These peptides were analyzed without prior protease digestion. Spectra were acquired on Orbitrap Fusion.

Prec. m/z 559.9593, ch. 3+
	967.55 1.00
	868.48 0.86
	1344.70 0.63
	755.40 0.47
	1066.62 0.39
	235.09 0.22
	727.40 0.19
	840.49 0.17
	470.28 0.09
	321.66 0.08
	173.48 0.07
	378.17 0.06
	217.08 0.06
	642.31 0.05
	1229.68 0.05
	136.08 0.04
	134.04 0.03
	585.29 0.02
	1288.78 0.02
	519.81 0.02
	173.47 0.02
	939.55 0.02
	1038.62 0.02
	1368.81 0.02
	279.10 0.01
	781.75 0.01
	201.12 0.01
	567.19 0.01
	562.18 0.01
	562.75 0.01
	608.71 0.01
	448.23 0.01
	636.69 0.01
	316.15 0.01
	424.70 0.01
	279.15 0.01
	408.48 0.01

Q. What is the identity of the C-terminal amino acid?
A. Aspartate [D].

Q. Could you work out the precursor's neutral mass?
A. 1676.856 Da, i.e. (m/z − 1.00728) × 3.

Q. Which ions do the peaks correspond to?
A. 134.04 -> y1 +D, 235.09 -> y2 +T, 448.23 -> b4, 585.29 -> b5 +H, 642.31 -> b6 +G, 321.66 -> b6²⁺, 755.40 -> b7 +I, 868.48 -> b8 +I, 967.55 -> b9 +V, 1066.62 -> b10 +V, 1229.68 -> b11 +Y, 1344.70 -> b12 +D, 217.08 -> y2-H2O, 316.15 -> y3-H2O, 727.40 -> a7, 840.49 -> a8, 939.55 -> a9, 1038.62 -> a10, 201.12 -> int(VT), 279.10 -> int(YD), 378.17 -> int(VYD), 136.08 -> Imm-Y

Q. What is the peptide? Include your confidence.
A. YRGAHGIIVVYDVTD
Match probability: 99%
Lower-ranked matches: none close

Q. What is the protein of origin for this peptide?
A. Ras-related protein Rab-1A (RAB1A, P62820), residues 81 to 95; it is shared, with other genes numbering 1.

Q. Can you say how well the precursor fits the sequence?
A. The error is +2.3 ppm relative to the theoretical m/z of 559.9580.

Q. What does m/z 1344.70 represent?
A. The m/z 1344.70 peak is b12, meaning the first 12 residues (YRGAHGIIVVYD), charge 1+.

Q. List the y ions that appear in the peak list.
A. y1 and y2.